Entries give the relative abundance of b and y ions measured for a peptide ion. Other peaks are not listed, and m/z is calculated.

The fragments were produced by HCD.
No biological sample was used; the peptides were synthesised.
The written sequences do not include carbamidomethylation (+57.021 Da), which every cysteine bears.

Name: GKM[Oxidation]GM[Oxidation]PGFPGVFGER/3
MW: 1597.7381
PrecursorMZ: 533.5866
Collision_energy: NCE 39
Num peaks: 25
167.0832 1 b3(2+)
175.1190 33 y1
181.0951 1 y3(2+)
186.1237 5 b2
254.6293 1 y4(2+)
304.1616 5 y2
304.1635 5 y5(2+)
333.1591 1 b3
346.1487 4 b7(2+)
361.1830 20 y3
381.2007 26 y7(2+)
390.1806 1 b4
419.6830 1 b8(2+)
454.7349 1 y8(2+)
508.2514 50 y4
537.2159 5 b5
605.2897 2 y11(2+)
607.3198 22 y5
664.3413 70 y6
691.2902 7 b7
761.3940 100 y7
838.3586 2 b8
908.4625 4 y8
965.4839 2 y9
1062.5367 1 y10

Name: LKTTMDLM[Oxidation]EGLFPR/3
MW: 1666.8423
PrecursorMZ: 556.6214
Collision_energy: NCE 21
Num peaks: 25
210.1237 4 y3(2+)
242.1863 17 b2
272.1717 48 y2
359.6978 4 y6(2+)
402.2202 16 b7(2+)
419.2401 78 y3
433.2155 43 y7(2+)
444.2816 4 b4
475.7379 38 b8(2+)
489.7575 26 y8(2+)
532.3242 38 y4
540.2592 24 b9(2+)
568.7700 17 b10(2+)
575.3221 19 b5
589.3456 95 y5
612.7912 13 y10(2+)
625.3120 17 b11(2+)
690.3491 30 b6
713.8389 16 y12(2+)
718.3882 100 y6
777.8864 12 y13(2+)
803.4332 35 b7
865.4236 14 y7
950.4686 17 b8
1136.5326 7 b10

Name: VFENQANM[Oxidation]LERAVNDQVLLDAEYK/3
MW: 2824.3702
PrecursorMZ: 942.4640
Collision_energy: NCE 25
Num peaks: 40
147.1128 8 y1
247.1441 85 b2
310.1761 26 y2
376.1867 27 b3
439.2187 8 y3
490.2296 15 b4
510.2558 30 y4
539.7926 6 y9(2+)
618.2882 19 b5
625.2828 31 y5
654.3275 5 y11(2+)
674.8193 24 b11(2+)
689.3253 10 b6
710.3379 54 b12(2+)
738.3668 33 y6
739.3803 14 y13(2+)
759.8721 24 b13(2+)
816.8936 10 b14(2+)
817.4308 35 y14(2+)
851.4509 76 y7
874.4070 12 b15(2+)
881.9521 28 y15(2+)
950.5193 29 y8
987.9705 22 b17(2+)
1012.0119 14 y17(2+)
1044.5126 9 b18(2+)
1069.0333 82 y18(2+)
1078.5779 18 y9
1104.5519 100 y19(2+)
1168.5812 25 y20(2+)
1193.6049 26 y10
1194.0867 8 b21(2+)
1225.6027 55 y21(2+)
1258.6079 15 b22(2+)
1290.1239 66 y22(2+)
1307.6478 67 y11
1363.6582 9 y23(2+)
1406.7162 7 y12
1477.7533 5 y13
1518.7369 9 b13

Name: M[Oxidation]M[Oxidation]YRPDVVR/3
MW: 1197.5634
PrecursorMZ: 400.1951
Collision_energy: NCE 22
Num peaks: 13
175.1190 4 y1
274.1874 7 y2
293.1714 8 y5(2+)
295.0781 7 b2
307.6249 10 b4(2+)
371.2219 28 y6(2+)
373.2558 9 y3
413.6648 3 b6(2+)
452.7536 100 y7(2+)
463.1989 1 b7(2+)
488.2827 3 y4
526.2713 29 y8(2+)
585.3355 16 y5